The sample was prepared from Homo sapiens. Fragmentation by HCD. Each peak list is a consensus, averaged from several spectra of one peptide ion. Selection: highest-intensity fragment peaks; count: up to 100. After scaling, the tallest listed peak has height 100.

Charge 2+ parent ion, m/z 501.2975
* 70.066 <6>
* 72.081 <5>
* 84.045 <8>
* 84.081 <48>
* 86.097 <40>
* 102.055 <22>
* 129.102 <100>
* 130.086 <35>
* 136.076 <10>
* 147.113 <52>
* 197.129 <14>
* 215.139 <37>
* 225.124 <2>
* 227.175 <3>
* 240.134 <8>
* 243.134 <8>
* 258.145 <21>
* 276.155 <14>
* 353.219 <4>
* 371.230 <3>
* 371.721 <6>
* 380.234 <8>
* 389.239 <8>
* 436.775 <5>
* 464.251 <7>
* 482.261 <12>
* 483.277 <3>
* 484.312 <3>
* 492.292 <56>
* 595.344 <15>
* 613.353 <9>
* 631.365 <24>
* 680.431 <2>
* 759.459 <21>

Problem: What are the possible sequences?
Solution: ELKELLEK (very high)

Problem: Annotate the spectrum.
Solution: 84.045 immonium E-H2O | 84.081 immonium K-NH3 | 86.097 immonium L/I | 102.055 a1 | 129.102 y1-H2O | 130.086 y1-NH3 | 147.113 y1 | 215.139 a2 | 225.124 b2-H2O | 227.175 LL internal | 243.134 b2 | 258.145 y2-H2O | 276.155 y2 | 353.219 b3-H2O | 371.230 b3 | 371.721 y6-NH3++ | 380.234 y6++ | 389.239 y3 | 436.775 y7++ | 482.261 b4-H2O | 484.312 y4-H2O | 492.292 parent-H2O++ | 595.344 b5-H2O | 613.353 b5 | 631.365 y5 | 759.459 y6

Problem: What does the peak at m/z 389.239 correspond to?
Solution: m/z 389.239 = y3; the last 3 residues (LEK), charge 1+.

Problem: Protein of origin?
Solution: Filaggrin-2 (FLG2, Q5D862), residues 32 to 39 (other genes whose proteins hold it: 1).

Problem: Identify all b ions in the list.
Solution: b2, b3 and b5.